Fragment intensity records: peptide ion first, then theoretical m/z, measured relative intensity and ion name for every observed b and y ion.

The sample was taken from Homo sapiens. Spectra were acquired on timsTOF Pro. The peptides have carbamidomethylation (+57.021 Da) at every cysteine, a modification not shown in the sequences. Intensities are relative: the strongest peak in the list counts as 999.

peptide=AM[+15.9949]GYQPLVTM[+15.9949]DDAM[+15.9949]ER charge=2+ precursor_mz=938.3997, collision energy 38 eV
276.10/999 = b3,
439.16/539 = b4,
451.20/510 = y3,
567.22/726 = b5,
777.36/208 = b7,
876.43/316 = b8,
899.32/280 = y7,
1000.37/388 = y8,
1099.44/359 = y9,
1309.58/345 = y11

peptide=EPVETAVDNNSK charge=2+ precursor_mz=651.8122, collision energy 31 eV
227.10/472 = b2,
326.17/113 = b3,
455.21/393 = b4,
462.23/213 = y4,
556.26/512 = b5,
577.26/999 = y5,
627.30/177 = b6,
676.33/591 = y6,
726.37/341 = b7,
747.36/774 = y7,
841.39/125 = b8,
848.41/801 = y8,
977.45/177 = y9,
1076.52/259 = y10

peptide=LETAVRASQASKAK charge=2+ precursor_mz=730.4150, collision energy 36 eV
243.13/747 = b2,
344.18/378 = b3,
415.22/999 = b4,
632.37/692 = y6,
1045.61/621 = y10,
1116.65/205 = y11,
1217.70/503 = y12

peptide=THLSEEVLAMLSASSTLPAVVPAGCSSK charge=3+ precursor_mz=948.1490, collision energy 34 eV
536.78/686 = y11++,
593.32/546 = y12++,
612.82/999 = b11++,
656.33/313 = b12++,
706.32/333 = y7,
735.37/539 = b14++,
778.88/959 = b15++,
805.39/526 = y8,
829.41/313 = b16++,
885.95/706 = b17++,
904.46/346 = y9,
909.47/120 = b8,
970.00/706 = b19++,
975.49/586 = y10,
980.50/333 = b9,
1019.53/440 = b20++,
1069.06/626 = b21++,
1072.55/919 = y11,
1286.68/679 = y13

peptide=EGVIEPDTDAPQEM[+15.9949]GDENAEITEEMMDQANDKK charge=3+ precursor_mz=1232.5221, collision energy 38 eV
399.22/719 = b4,
528.27/999 = b5,
740.35/833 = b7,
876.89/833 = y15++,
956.42/741 = b9,
1027.46/250 = b10,
1335.05/749 = y23++,
1585.67/68 = b15

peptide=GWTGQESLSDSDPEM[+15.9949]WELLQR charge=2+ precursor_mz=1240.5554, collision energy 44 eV
303.18/999 = y2,
416.26/528 = y3,
529.35/387 = y4,
658.39/239 = y5,
844.47/63 = y6,
859.39/894 = b8,
946.43/556 = b9,
1061.45/317 = b10,
1263.51/310 = b12,
1621.72/310 = y13